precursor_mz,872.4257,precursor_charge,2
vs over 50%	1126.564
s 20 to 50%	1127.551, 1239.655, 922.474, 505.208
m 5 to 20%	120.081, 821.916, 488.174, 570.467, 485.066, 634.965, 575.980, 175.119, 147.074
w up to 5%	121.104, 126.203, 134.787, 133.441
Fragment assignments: {"imm. F": 120.08, "y1+": 175.12, "b5-NH3+": 488.17, "b5+": 505.21, "y8+": 922.47, "y10+": 1126.56, "y11+": 1239.66}
Proposed peptides:
1) DGFNAIGFSQGSQFLR [probable]
Modified residues: none; Formula: C78H114N22O24; Theoretical neutral mass: 1742.8376 Da; Precursor error: -0.5 ppm; Cleavages seen: 4 of 15; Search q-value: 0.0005; Neutral mass: 1742.837 Da; Order not shown by the fragments: D1-A5, G7-F8, S9-L15

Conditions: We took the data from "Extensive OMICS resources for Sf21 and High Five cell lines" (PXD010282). The study's record names Spodoptera frugiperda and Trichoplusia ni. Sample conditions: strain: High Five; material: cells; extract: tryptic peptides, high pH reversed-phase prefractionated; method: MaxQuant Andromeda peak list, HCD FTMS. The protein sample was treated with trypsin for digestion. Note that fragments of known charge are reported as if singly charged.